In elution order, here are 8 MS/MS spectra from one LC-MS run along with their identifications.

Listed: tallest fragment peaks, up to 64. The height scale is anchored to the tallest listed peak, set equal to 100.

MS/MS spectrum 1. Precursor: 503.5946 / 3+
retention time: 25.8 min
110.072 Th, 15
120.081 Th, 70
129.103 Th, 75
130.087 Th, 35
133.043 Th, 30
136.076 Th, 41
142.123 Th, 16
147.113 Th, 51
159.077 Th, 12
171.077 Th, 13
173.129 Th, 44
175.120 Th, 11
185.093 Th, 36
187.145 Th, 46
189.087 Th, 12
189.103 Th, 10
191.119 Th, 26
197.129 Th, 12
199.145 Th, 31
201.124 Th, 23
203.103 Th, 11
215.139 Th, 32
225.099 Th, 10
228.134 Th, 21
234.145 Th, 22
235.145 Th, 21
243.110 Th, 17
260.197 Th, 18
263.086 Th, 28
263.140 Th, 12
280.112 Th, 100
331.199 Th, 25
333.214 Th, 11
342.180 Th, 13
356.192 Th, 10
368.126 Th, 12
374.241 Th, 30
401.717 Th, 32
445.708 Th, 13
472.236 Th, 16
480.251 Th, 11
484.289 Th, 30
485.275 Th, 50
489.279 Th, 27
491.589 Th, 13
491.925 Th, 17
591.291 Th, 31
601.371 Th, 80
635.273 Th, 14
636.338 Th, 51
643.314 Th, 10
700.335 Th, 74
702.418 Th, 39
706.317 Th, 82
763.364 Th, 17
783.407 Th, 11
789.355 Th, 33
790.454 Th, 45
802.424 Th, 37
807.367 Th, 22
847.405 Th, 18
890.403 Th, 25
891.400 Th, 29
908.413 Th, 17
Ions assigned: 706.317 [b6] | 601.371 [y5] | 129.103 [y1-H2O] | 120.081 [imm F] | 147.113 [y1] | 485.275 [y4-NH3] | 702.418 [y6] | 130.087 [y1-NH3] | 789.355 [b7-H2O] | 591.291 [b5] | 374.241 [y3] | 484.289 [y4-H2O] | 191.119 [a2] | 890.403 [b8-H2O] | 807.367 [b7] | 260.197 [y2] | 908.413 [b8] | 445.708 [b8-H2O^2+] | 342.180 [int VQN] | 356.192 [int QNL]
Proposed sequence: AFRTDDTTVQNLK
How sure: 99%
Other contenders: nothing close
Calculated mass: 1507.7631 Da | Explained intensity: 41% | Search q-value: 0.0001 | Order taken from the database: A1-D5, V9-Q10
Probably mixed in: C(+57.02)FGYM(+15.99)VSK, charge 2, m/z 504.22; its peaks: 234.145 [y2] | 333.214 [y3] | 480.251 [y4] | 643.314 [y5] | 700.335 [y6] | 847.405 [y7]

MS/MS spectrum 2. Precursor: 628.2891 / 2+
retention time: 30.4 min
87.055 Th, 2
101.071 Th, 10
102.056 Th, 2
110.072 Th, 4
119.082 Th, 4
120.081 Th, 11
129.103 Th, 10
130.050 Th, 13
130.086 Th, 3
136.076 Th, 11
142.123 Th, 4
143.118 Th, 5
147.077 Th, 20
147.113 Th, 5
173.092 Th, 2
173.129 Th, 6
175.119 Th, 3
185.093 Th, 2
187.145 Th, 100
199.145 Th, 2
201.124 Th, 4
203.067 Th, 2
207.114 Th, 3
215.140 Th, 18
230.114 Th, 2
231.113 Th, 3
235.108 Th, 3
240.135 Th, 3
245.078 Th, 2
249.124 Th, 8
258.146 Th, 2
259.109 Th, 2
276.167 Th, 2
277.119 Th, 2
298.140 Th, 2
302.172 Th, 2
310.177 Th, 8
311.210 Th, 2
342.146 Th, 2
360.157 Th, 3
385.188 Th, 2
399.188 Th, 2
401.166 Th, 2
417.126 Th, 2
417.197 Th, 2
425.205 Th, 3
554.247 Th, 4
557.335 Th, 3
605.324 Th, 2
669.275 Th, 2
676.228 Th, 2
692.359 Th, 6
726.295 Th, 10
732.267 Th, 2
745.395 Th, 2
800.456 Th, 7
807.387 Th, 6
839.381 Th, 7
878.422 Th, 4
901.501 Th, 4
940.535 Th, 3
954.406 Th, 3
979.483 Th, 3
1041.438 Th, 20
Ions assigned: 187.145 [a2] | 1041.438 [y9] | 215.140 [b2] | 136.076 [imm Y] | 129.103 [y1-H2O] | 726.295 [y6] | 310.177 [y2] | 839.381 [y7] | 173.129 [int IS-CO] | 147.113 [y1] | 201.124 [int IS] | 554.247 [y4] | 425.205 [y3] | 130.086 [y1-NH3] | 954.406 [y8] | 401.166 [int DLGD] | 669.275 [y5] | 102.056 [imm E] | 417.126 [int GDED] | 417.197 [b4] | 203.067 [int SD] | 245.078 [int DE] | 399.188 [b4-H2O] | 302.172 [b3]
Proposed sequence: TISDLGDEDYK
How sure: 99%
Other contenders: nothing close
Calculated mass: 1254.5616 Da | Explained intensity: 58% | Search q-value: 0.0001 | Order taken from the database: T1-I2

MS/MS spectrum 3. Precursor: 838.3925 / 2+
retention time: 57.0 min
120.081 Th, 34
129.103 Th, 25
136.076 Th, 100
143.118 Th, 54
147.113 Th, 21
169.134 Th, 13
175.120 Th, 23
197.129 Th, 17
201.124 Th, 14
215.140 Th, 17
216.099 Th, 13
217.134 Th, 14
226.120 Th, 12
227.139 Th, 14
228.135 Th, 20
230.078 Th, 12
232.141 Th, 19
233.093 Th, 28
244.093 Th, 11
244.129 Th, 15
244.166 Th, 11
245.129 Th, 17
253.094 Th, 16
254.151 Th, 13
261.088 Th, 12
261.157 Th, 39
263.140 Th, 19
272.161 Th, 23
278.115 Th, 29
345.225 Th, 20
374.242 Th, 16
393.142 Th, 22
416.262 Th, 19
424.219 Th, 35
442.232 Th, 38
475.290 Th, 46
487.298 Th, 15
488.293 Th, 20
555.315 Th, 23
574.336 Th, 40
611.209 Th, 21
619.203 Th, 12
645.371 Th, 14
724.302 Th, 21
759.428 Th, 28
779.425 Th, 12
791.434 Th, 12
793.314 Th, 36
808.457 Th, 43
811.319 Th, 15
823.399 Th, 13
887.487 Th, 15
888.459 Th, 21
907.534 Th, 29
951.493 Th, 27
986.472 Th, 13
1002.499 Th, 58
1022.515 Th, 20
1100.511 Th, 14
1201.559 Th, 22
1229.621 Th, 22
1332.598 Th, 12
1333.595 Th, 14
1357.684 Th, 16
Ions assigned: 136.076 [imm Y] | 120.081 [imm F] | 175.120 [y1] | 1201.559 [y9] | 197.129 [b2] | 1100.511 [y8] | 1333.595 [y10 13C] | 823.399 [y6] | 986.472 [y7] | 169.134 [a2] | 1332.598 [y10]
Proposed sequence: VPFMTNYEDQYLR
How sure: 99%
Other contenders: nothing close
Calculated mass: 1674.7712 Da | Explained intensity: 19% | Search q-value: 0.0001 | Order taken from the database: V1-P2, E8-L12

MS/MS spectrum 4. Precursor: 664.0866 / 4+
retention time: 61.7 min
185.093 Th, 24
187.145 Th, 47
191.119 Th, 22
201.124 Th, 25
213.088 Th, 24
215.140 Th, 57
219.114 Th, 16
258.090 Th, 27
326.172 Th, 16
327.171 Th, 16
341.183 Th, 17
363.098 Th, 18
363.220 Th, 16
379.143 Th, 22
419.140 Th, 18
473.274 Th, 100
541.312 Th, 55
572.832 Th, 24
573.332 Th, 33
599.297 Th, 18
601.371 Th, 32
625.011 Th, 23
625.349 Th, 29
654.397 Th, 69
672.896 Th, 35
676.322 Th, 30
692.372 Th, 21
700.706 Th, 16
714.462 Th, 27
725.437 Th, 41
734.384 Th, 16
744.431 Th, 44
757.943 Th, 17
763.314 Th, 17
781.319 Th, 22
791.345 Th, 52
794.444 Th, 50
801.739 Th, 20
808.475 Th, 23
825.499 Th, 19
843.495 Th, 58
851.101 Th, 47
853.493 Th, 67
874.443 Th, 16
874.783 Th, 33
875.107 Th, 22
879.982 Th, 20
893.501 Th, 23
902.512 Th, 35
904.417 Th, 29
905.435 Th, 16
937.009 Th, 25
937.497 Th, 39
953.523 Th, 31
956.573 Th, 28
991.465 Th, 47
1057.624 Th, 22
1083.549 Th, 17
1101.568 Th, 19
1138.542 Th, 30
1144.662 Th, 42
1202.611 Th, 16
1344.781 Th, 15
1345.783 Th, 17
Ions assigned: 473.274 [y5] | 843.495 [y8] | 1144.662 [y11] | 672.896 [y13^2+] | 573.332 [y11^2+ 13C] | 601.371 [y6] | 625.349 [y18^3+ 13C] | 956.573 [y9] | 714.462 [y7] | 937.009 [y18^2+] | 201.124 [y6^3+] | 572.832 [y11^2+] | 808.475 [y16^2+] | 625.011 [y18^3+] | 191.119 [a2] | 379.143 [b3] | 1057.624 [y10] | 781.319 [b7] | 879.982 [y17-NH3^2+] | 825.499 [y8-H2O] | 363.098 [int C(+57.02)SD] | 763.314 [b7-H2O] | 1345.783 [y13 13C] | 757.943 [y15^2+] | 219.114 [b2] | 1344.781 [y13]
Proposed sequence: FAC(+57.02)SDSLPC(+57.02)TGISLSTIELKPATGK
How sure: 99%
Other contenders: nothing close
Calculated mass: 2652.3139 Da | Explained intensity: 38% | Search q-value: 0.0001 | Order taken from the database: F1-A2, S4-L7, P8-C9, G11-I12, S13-L14, P21-K25

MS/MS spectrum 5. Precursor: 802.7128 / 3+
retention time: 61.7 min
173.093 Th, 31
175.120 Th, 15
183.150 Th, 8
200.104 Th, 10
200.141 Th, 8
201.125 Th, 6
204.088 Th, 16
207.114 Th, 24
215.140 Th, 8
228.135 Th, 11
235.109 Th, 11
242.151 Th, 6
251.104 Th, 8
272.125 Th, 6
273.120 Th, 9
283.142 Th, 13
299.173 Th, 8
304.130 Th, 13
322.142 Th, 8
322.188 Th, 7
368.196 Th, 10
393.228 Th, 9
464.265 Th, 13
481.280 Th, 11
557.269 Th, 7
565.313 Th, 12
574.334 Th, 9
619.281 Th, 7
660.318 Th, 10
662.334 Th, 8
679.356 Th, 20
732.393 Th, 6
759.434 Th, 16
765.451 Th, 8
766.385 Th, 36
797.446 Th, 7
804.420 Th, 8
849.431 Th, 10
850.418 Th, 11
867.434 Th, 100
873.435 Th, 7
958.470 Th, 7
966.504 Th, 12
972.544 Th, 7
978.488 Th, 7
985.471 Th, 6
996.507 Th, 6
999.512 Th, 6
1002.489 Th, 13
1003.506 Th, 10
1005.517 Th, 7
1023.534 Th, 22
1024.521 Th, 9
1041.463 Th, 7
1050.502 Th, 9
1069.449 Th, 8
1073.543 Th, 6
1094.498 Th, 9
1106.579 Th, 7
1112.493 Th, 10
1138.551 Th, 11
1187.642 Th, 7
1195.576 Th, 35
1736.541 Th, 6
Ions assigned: 867.434 [y8] | 766.385 [y7] | 1195.576 [y12] | 173.093 [int TA] | 207.114 [a2] | 1023.534 [y10] | 679.356 [y6] | 175.120 [y1] | 464.265 [y4] | 304.130 [b3-H2O] | 966.504 [y9] | 565.313 [y5] | 850.418 [y8-NH3] | 228.135 [int GAV] | 235.109 [b2] | 1138.551 [y11] | 1112.493 [b11] | 849.431 [y8-H2O] | 393.228 [y3] | 1094.498 [b11-H2O] | 251.104 [int YS] | 662.334 [y6-NH3] | 322.142 [b3] | 322.188 [y2] | 1041.463 [b10] | 1005.517 [y10-H2O] | 201.125 [int SL] | 272.125 [int VGD]
Proposed sequence: AYSASLDEFGAVGDGVTSNTAAFR
How sure: 99%
Other contenders: nothing close
Calculated mass: 2405.1135 Da | Explained intensity: 60% | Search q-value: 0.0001 | Order taken from the database: A1-Y2, A4-G10

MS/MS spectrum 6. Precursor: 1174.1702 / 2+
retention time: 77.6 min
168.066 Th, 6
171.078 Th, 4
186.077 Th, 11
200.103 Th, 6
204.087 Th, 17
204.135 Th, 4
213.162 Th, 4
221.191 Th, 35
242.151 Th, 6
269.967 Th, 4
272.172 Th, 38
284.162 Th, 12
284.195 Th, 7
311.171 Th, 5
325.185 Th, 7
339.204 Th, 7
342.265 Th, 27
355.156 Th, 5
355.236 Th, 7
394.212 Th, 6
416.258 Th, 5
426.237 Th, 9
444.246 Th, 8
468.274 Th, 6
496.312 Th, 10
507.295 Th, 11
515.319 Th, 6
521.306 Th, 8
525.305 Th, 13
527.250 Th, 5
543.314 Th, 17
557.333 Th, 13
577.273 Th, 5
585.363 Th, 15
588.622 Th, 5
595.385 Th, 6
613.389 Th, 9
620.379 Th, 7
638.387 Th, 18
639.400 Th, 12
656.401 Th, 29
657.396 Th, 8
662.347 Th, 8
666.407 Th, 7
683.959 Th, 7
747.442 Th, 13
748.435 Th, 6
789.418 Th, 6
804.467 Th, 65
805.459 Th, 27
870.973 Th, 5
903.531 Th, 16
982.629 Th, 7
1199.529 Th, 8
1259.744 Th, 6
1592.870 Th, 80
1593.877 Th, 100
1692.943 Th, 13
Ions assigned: 1593.877 [y16 13C] | 1592.870 [y16] | 804.467 [y8] | 656.401 [b7] | 638.387 [b7-H2O] | 543.314 [b6] | 903.531 [y9] | 525.305 [b6-H2O] | 747.442 [y7] | 284.162 [int VPS] | 515.319 [a6] | 242.151 [b3] | 311.171 [b4-H2O] | 204.135 [y2]
Proposed sequence: VAASTLLVPSGSTFLVGPVSFLGK
How sure: 90%
Other contenders: nothing close
Calculated mass: 2346.3199 Da | Explained intensity: 47% | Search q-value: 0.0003 | Order taken from the database: V1-A3, S4-L6, P9-L15, P18-L22, G23-K24

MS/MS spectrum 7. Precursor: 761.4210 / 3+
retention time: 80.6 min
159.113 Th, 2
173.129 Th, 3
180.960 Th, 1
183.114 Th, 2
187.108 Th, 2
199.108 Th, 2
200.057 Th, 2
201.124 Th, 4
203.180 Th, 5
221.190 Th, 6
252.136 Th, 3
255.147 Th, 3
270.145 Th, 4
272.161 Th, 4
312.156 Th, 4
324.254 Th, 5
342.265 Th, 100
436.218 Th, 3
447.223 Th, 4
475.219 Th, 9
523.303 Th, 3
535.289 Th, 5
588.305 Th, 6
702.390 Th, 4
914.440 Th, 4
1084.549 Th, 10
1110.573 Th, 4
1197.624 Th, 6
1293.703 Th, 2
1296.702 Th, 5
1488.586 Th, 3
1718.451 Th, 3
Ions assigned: 1084.549 [y9] | 1197.624 [y10] | 1296.702 [y11] | 914.440 [y7] | 270.145 [b3-H2O] | 201.124 [b2] | 523.303 [y4] | 173.129 [a2] | 183.114 [b2-H2O]
Proposed sequence: LSSVSALASGIVLGLFEDGRYK
How sure: 90%
Other contenders: nothing close
Calculated mass: 2281.2318 Da | Explained intensity: 18% | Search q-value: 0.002 | Order taken from the database: L1-S2, S3-I11, G14-L15, F16-D18, G19-K22

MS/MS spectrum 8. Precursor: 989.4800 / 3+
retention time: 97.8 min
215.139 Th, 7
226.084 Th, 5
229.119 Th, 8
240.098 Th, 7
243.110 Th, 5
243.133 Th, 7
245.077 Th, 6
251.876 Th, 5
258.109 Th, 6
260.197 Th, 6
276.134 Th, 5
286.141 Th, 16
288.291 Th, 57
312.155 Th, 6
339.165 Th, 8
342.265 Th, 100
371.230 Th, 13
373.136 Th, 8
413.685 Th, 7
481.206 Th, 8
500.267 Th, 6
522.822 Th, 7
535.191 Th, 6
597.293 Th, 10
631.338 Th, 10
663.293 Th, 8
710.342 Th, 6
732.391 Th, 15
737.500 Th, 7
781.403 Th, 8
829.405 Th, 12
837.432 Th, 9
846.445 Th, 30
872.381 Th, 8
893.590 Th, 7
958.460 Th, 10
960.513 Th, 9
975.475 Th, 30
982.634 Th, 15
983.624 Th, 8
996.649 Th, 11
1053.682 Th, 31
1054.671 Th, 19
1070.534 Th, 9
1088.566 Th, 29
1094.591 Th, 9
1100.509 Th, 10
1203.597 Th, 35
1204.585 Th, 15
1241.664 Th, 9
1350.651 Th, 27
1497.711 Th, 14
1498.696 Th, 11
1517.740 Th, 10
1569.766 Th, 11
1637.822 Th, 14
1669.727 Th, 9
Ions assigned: 1203.597 [y10] | 975.475 [y8] | 846.445 [y7] | 1088.566 [y9] | 1350.651 [y11] | 286.141 [b3] | 732.391 [y6] | 1497.711 [y12] | 371.230 [y3-H2O] | 829.405 [y7-NH3] | 1100.509 [b10] | 631.338 [y5] | 958.460 [y8-NH3] | 597.293 [b6-H2O] | 1070.534 [y9-H2O] | 373.136 [int DEQ] | 481.206 [int AFFD] | 500.267 [y4-NH3] | 260.197 [y2]
Proposed sequence: GVELSELDEQVAQAFFDLENTNQELK
How sure: 90%
Other contenders: nothing close
Calculated mass: 2965.4193 Da | Explained intensity: 38% | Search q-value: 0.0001 | Order taken from the database: G1-E3, L4-Q10, V11-A14, N22-E24, L25-K26

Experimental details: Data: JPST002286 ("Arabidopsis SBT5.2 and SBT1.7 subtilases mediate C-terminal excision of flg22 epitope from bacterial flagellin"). The study sought Arabidopsis apoplastic proteases that cleave bacterial flagellin at the C-terminus of the flg22 epitope. Proteins secreted into submerged culture medium were separated by native two-dimensional electrophoresis, active gel pieces were found with a fluorescence-quenching substrate and identified by in-gel digestion proteomics. Flagellin digests made with medium from wild-type and subtilase mutant plants were compared, and the leaf apoplast proteome was compared with the submerged culture medium proteome. Sample conditions: organism: Arabidopsis thaliana; strain: Columbia; material: submerged culture medium; genotype: wild type; medium: B5 liquid medium with 1% sucrose; extract: Lys-C/trypsin digest. The peptides result from digestion with trypsin. The peptide ions were fragmented by HCD; the mass spectrometer was Q Exactive.